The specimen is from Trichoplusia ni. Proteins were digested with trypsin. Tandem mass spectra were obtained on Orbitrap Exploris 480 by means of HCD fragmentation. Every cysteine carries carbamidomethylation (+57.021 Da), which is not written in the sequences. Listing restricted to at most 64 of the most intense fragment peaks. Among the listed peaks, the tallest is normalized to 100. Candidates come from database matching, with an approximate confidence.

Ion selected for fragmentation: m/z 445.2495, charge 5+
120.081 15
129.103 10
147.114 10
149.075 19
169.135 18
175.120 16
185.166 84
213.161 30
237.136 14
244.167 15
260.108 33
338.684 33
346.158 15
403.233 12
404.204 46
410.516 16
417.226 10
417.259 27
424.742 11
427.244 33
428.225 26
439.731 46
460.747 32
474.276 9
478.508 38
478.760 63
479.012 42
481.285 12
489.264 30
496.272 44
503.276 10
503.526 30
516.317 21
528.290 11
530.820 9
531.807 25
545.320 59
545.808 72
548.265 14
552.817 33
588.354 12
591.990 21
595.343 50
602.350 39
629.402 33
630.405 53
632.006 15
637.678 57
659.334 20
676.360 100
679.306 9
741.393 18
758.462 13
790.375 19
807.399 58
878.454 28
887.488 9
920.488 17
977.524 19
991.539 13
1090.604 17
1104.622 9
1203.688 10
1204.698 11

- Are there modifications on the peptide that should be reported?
  Modifications to report: none.

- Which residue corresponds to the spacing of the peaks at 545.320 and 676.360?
  The gap comes to 131.040. The residue that fits is methionine (M), residue mass 131.040.

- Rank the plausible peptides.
  * VLVHNVRELEILMMQNRK	0.99

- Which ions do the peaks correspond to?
  y5 676.360 | a2 185.166 | y4 545.320 | y6 807.399 | y15^3+ 637.678 | b10^2+ 595.343 | y6^2+ 404.204 | y5^2+ 338.684 | internal-MQ 260.108 | y7^2+ 460.747 | b2 213.161 | y3 417.259 | y14^3+ 591.990 | y5-NH3 659.334 | y6-NH3 790.375 | y7 920.488 | internal-VH 237.136 | y4-NH3 528.290 | y1-H2O 129.103 | y1 147.114 | b9^2+ 530.820 | b8^2+ 474.276 | y14^2+ 887.488

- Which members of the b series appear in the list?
  b2, b8, b9 and b10.

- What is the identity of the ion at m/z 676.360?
  m/z 676.360 is y5: the last 5 residues (MQNRK), charge 1+.

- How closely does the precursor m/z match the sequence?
  The theoretical value, m/z 445.2510, yields a relative error of -3.4 ppm.

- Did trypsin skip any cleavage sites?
  The chain stayed uncut after R7 and R17, which makes 2.